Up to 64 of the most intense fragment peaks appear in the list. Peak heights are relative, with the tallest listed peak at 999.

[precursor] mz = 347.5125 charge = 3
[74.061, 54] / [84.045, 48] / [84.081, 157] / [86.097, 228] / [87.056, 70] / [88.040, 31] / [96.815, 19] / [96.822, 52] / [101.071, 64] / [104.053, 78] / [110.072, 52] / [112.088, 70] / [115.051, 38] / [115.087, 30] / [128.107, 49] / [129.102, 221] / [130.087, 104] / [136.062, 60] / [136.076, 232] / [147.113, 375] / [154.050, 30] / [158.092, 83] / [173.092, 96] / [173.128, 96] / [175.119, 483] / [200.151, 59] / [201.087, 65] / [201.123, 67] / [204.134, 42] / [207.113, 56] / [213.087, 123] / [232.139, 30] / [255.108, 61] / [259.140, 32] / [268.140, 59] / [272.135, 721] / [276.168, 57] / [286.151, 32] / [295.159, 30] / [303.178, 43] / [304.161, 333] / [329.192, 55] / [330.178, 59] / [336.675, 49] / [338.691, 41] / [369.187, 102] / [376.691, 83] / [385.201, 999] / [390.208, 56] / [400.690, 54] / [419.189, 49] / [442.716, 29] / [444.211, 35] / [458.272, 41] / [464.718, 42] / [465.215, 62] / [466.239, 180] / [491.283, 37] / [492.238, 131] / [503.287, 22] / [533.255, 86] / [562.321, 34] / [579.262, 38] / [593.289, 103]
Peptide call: RDPPRDER
P(correct): 99%
Modified residues: none | Formula: C41H69N17O15 | Precursor mass error: -0.2 ppm | Matched intensity: 50% | Bond coverage: 7 of 7 | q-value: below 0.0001 | Neutral mass: 1039.516 Da | Stretches of unproven order: none
Ions assigned: 84.045: immonium E-H2O, 88.040: immonium D, 112.088: immonium R-NH3, 158.092: y1-NH3, 175.119: y1, 213.087: DP internal, 255.108: b2-NH3, 272.135: b2, 286.151: y2-H2O, 304.161: y2, 336.675: y5^2+, 369.187: b3, 376.691: y6-NH3^2+, 385.201: y6^2+, 419.189: y3, 442.716: y7^2+, 466.239: b4

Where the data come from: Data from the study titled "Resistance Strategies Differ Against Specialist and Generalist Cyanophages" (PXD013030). Protease used: trypsin. The fragmentation method was HCD, and the measurements were made on Q Exactive.